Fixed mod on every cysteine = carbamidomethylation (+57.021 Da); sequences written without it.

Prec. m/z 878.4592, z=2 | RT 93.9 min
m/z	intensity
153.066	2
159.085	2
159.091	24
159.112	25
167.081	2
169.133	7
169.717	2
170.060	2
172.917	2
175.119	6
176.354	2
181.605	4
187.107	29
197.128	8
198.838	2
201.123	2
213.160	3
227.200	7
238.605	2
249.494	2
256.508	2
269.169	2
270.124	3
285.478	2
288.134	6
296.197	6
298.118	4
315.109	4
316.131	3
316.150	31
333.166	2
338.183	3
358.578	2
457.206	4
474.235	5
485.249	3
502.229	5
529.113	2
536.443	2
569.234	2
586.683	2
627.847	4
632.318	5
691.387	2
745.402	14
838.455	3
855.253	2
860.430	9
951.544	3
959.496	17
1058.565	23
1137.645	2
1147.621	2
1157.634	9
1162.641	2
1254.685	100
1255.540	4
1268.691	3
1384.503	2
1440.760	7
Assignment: SVEWPVVVDLFFYR, probability 0.99
PTMs: none | Calculated mass: 1754.9032 Da | Precursor mass error: +0.4 ppm | Backbone bonds with an ion: 12 of 13 | Stretches of unproven order: S1-V2
What each peak is:
1254.69 → y(10)+
316.15 → b(3)+
187.11 → b(2)+
159.11 → a(2)+
159.09 → immonium W
1058.57 → y(8)+
959.50 → y(7)+
745.40 → y(5)+
1157.63 → y(9)+
860.43 → y(6)+
197.13 → internal PV
169.13 → internal PV-CO
1440.76 → y(11)+
288.13 → internal EW-CO
175.12 → y(1)+
296.20 → internal PVV
502.23 → b(4)+
632.32 → y(4)+
474.24 → a(4)+
298.12 → internal EW-H2O
627.85 → y(10)++
338.18 → y(2)+
316.13 → internal EW
485.25 → y(3)+

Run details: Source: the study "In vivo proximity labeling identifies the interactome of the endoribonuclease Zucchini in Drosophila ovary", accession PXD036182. Source species: Drosophila melanogaster. Sample conditions: material: ovary; extract: streptavidin-enriched biotinylated peptides. Proteins were subjected to digestion with trypsin. Which instrument and fragmentation? Orbitrap Eclipse and HCD.